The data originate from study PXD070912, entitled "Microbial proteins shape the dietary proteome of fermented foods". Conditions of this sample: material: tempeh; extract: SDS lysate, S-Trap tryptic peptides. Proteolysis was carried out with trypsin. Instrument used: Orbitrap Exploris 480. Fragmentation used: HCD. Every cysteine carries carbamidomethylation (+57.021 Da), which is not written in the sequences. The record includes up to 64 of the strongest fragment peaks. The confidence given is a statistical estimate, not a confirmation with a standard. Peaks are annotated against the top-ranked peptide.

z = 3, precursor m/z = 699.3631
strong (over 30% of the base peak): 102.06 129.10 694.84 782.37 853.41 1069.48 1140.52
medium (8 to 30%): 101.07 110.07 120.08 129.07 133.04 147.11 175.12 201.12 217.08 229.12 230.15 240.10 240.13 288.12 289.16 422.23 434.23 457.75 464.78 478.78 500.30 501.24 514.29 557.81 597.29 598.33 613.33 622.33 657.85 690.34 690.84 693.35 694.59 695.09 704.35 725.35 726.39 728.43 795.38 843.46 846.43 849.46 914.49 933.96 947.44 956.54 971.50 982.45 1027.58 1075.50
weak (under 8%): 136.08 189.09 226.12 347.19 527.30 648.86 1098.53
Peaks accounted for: 147.11 [y1 +K] | 347.19 [y3 +AE] | 434.23 [y4 +S] | 597.29 [y5 +Y] | 725.35 [y6 +Q] | 782.37 [y7 +G] | 853.41 [y8 +A] | 982.45 [y9 +E] | 1069.48 [y10 +S] | 1140.52 [y11 +A] | 933.96 [y17 2+] | 230.15 [b2 +TK] | 728.43 [b6] | 843.46 [b7 +D] | 422.23 [b7 2+] | 956.54 [b8 +I] | 478.78 [b8 2+] | 1027.58 [b9 +A] | 514.29 [b9 2+] | 557.81 [b10 2+ +S] | 622.33 [b11 2+ +E] | 657.85 [b12 2+ +A] | 129.10 [y1-H2O] | 613.33 [b11-H2O 2+] | 693.35 [p-H2O 3+] | 129.07 [int(AG)] | 189.09 [int(SE-CO)] | 201.12 [int(DI-CO)] | 217.08 [int(SE)] | 229.12 [int(DI)] | 288.12 [int(ASE)] | 101.07 [imm. Q] | 102.06 [imm. E] | 136.08 [imm. Y]
Sequence: TKEKLQDIASEAGQYSAEK (0.90)
Precursor error: +11.5 ppm; Matched intensity: 64%; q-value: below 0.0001; Neutral mass: 2095.067 Da; Residues whose order the peaks leave open: T1-K2, E3-Q6, A17-E18